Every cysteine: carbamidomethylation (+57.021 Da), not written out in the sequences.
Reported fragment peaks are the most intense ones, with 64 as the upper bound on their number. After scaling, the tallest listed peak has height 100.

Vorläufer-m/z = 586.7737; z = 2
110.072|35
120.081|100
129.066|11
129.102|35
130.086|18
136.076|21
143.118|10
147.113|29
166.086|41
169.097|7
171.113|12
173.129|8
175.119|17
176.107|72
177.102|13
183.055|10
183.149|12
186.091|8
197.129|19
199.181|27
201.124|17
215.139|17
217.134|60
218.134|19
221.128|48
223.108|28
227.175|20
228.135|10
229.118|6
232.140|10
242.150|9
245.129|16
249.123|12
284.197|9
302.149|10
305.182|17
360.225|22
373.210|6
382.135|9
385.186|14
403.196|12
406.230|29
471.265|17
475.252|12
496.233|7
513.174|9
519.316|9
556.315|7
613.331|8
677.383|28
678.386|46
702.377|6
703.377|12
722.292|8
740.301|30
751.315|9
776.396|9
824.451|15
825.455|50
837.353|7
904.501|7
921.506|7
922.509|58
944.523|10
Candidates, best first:
1) VQMHEDPIGF - strong, 85%
PTMs: none; Elemental formula: C52H77N13O16S; Cleavages seen: 6 of 9; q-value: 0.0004; Precursor neutral mass: 1171.533 Da
Peak labels:
ion	m/z
y1	166.086
y2	223.108
b2	228.135
b4	496.233
b6	740.301
b7	837.353
b6-H2O	722.292
int HED	382.135
int MHED	513.174
Imm-H	110.072
Imm-F	120.081

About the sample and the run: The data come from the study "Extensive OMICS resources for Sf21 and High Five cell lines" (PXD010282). The study's record names Spodoptera frugiperda and Trichoplusia ni. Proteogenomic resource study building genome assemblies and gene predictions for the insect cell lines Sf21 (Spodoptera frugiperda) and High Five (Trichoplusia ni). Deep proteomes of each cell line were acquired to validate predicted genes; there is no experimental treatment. Experimental condition: strain: Sf21; material: cells; extract: tryptic peptides, high pH reversed-phase prefractionated; method: MaxQuant Andromeda peak list, HCD FTMS. Proteins were subjected to digestion with trypsin. Note that fragments of known charge are reported as if singly charged.